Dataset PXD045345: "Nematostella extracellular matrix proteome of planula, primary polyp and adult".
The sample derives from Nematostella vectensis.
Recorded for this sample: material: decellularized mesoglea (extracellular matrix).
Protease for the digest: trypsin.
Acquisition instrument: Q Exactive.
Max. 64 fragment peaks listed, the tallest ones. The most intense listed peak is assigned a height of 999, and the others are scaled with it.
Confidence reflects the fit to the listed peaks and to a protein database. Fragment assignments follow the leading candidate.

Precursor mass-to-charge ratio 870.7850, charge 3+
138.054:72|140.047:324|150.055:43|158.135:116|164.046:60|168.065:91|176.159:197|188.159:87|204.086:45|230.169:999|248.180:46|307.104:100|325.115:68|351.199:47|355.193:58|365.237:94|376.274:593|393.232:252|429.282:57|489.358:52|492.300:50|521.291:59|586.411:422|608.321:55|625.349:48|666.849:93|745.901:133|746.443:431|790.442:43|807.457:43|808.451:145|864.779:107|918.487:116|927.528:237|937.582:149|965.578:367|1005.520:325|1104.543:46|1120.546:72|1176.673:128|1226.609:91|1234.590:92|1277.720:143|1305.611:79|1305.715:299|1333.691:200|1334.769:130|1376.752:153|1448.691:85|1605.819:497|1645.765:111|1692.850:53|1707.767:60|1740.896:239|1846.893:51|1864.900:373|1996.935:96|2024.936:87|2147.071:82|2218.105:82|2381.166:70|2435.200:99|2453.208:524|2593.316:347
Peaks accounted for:
376.274 → y1
489.358 → y2
586.411 → y3
746.443 → y4
918.487 → y6
1005.520 → y7
1120.546 → y8
1234.590 → y9
1645.765 → y13
2147.071 → y16
2218.105 → y17
393.232 → b1
521.291 → b3
608.321 → b4
965.578 → b5
1176.673 → b7
1305.715 → b8
1376.752 → b9
745.901 → b10++
1605.819 → b11
1692.850 → b12
1864.900 → b14
2024.936 → b15
1846.893 → b14-H2O
365.237 → a1
937.582 → a5
1277.720 → a8
1996.935 → a15
864.779 → parent-H2O+++
230.169 → cleaved tag
Peptide call: [+229.1629]-YAGSK[+229.1629]PNEANDSGDC[+57.0215]PIK[+229.1629] (0.99)
Formula: C103[13C]12H183N26[15N]3O37S | Calculated mass: 2609.3364 Da | Precursor error: -1.2 ppm | Matched intensity: 62% | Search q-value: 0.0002 | Protein match: uS12 prolyl 3-hydroxylase (NEMVEDRAFT_v1g162587, A7RTS5) | Neutral mass: 2609.333 Da | Order taken from the database: P6-N7, G13-D14